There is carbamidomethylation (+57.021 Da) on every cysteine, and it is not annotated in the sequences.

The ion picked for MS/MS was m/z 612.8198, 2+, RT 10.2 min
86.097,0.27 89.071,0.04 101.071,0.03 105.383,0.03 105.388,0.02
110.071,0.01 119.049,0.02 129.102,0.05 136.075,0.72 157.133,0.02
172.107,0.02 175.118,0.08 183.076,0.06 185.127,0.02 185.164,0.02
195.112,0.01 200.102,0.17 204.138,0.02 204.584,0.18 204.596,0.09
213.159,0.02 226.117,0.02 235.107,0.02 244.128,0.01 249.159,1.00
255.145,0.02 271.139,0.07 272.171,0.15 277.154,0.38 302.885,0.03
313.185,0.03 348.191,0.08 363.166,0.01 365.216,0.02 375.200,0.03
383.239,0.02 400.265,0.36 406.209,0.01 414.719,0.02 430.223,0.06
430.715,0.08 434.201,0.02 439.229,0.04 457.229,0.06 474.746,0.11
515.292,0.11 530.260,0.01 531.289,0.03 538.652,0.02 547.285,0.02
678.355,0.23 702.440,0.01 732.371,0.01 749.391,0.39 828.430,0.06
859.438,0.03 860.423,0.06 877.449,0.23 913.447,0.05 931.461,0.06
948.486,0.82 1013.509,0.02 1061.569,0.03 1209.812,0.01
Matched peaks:
175.118  y(1)
272.171  y(2)
400.265  y(3)
515.292  y(4)
678.355  y(5)
749.391  y(6)
375.200  y(6) 2+
877.449  y(7)
439.229  y(7) 2+
948.486  y(8)
474.746  y(8) 2+
1061.569  y(9)
531.289  y(9) 2+
277.154  b(2)
348.191  b(3)
547.285  b(5)
255.145  y(2)-NH3
383.239  y(3)-NH3
732.371  y(6)-NH3
859.438  y(7)-H2O
860.423  y(7)-NH3
430.223  y(7)-H2O 2+
430.715  y(7)-NH3 2+
931.461  y(8)-NH3
530.260  b(5)-NH3
249.159  a(2)
157.133  int IA-CO
172.107  int AQ-CO
185.127  int IA
200.102  int AQ
235.107  int AY
244.128  int DK
271.139  int AQA
313.185  int IAQ
363.166  int QAY
434.201  int AQAY
86.097  imm(L/I)
101.071  imm(Q)
136.075  imm(Y)
Candidate peptides:
1) YIAQAYDKPR [99%]
Modifications: none; Chemical formula: C56H85N15O16; Calculated monoisotopic mass: 1223.6299 Da; Intensity explained: 86%; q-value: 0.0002; Source protein: Heat shock protein 75 kDa, mitochondrial (Trap1, Q9CQN1); Location: 319-328; Organism: Mus musculus; Order not shown by the fragments: none

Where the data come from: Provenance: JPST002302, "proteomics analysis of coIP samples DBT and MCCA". The sample was sourced from Mus musculus. Recorded for this sample: treatment: anti-DBT antibody pull-down. Proteins were digested with trypsin. For these measurements the instrument was Q Exactive and fragmentation was done by HCD.